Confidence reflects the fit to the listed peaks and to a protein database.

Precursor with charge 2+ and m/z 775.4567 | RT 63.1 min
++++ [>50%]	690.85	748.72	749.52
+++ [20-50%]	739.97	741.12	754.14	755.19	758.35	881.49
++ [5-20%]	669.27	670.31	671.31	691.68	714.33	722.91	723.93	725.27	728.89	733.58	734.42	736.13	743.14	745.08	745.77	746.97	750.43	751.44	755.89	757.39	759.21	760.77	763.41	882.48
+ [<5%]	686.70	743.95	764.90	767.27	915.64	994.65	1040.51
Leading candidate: not identified
Measured neutral mass: 1548.899 Da

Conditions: The digestion used trypsin. Which fragmentation method? CID. Low-resolution MS/MS; allow 0.5 m/z on fragment masses.